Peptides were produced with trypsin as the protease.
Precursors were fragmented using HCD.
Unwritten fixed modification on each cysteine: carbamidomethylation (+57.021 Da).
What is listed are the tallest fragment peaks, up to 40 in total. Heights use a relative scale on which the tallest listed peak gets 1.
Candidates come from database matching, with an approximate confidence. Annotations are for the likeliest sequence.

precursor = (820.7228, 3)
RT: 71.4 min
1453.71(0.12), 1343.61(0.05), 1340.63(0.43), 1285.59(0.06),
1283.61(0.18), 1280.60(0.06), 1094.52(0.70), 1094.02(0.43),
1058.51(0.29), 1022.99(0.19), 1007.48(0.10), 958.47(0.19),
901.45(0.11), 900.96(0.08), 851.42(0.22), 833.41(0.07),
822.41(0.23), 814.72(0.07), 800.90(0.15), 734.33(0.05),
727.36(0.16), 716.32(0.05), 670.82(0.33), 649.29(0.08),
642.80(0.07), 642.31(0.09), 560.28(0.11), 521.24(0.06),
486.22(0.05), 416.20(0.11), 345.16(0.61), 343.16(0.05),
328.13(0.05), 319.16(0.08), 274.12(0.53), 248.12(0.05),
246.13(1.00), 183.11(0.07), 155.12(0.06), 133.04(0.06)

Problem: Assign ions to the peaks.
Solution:
- y(3), 319.16
- y(5), 521.24
- y(6), 649.29
- y(12), 1283.61
- y(12)++, 642.31
- y(13), 1340.63
- y(13)++, 670.82
- y(14), 1453.71
- y(14)++, 727.36
- y(15)++, 800.90
- y(16)++, 851.42
- y(17)++, 900.96
- y(18)++, 958.47
- y(19)++, 1022.99
- y(20)++, 1058.51
- y(21)++, 1094.02
- b(2), 274.12
- b(3), 345.16
- b(4), 416.20
- a(1), 133.04
- a(2), 246.13
- prec-H2O+++, 814.72
- y(17)++ M+1, 901.45
- y(21)++ M+1, 1094.52

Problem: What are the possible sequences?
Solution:
  CLAAEDVTFIGPDTHAIQAMGDK - near certain

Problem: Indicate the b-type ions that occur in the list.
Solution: b2, b3 and b4.

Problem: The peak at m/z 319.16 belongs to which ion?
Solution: That peak, m/z 319.16, is y(3): the last 3 residues (GDK), charge 1+.

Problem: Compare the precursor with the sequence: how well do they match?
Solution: m/z calculated: 820.7226. Resulting error: +0.2 ppm.

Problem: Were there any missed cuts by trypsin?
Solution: No missed cleavages.